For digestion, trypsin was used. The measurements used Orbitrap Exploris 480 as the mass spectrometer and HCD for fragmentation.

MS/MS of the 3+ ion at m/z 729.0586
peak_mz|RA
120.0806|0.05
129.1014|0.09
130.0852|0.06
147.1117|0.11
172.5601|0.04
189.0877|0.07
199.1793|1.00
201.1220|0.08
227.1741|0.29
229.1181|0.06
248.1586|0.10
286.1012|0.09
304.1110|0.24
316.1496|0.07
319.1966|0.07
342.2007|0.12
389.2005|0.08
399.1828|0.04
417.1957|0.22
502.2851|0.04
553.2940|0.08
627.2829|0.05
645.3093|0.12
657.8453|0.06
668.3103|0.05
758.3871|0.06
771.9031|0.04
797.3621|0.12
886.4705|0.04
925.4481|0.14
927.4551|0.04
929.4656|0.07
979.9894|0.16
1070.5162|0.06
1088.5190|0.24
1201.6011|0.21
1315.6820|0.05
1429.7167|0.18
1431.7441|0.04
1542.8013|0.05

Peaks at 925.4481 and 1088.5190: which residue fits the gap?
The gap is 163.0709, which matches tyrosine (Y), residue mass 163.0633.

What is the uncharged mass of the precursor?
That works out to 2184.154 Da: (m/z − 1.00728) × 3.

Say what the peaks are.
147.1117 [y1 +K] | 248.1586 [y2 +T] | 319.1966 [y3 +A] | 553.2940 [y5 +SF] | 668.3103 [y6 +D] | 797.3621 [y7 +E] | 399.1828 [y7++] | 925.4481 [y8 +K] | 1088.5190 [y9 +Y] | 1201.6011 [y10 +L] | 657.8453 [y11++ +I] | 1429.7167 [y12 +D] | 1542.8013 [y13 +I] | 771.9031 [y13++] | 929.4656 [y16++ +SDL] | 979.9894 [y17++ +T] | 227.1741 [b2 +LI] | 129.1014 [y1-H2O] | 130.0852 [y1-NH3] | 1070.5162 [y9-H2O] | 199.1793 [a2] | 189.0877 [int. TS] | 201.1220 [int. DL-CO] | 229.1181 [int. DL] | 286.1012 [int. TSD-H2O] | 304.1110 [int. TSD] | 316.1496 [int. SDL] | 342.2007 [int. DLI] | 417.1957 [int. ITSD] | 120.0806 [Imm-F]

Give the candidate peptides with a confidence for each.
LITSDLIDILYKEDSFATK
Reliability: near certain, 99%

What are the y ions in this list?
y1, y2, y3, y5, y6, y7, y8, y9, y10, y11, y12, y13, y16 and y17.

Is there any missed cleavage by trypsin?
1 left uncut: after K12.

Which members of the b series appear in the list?
b2.

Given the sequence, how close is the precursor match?
The calculated m/z comes out at 729.0595, for an error of -1.2 ppm.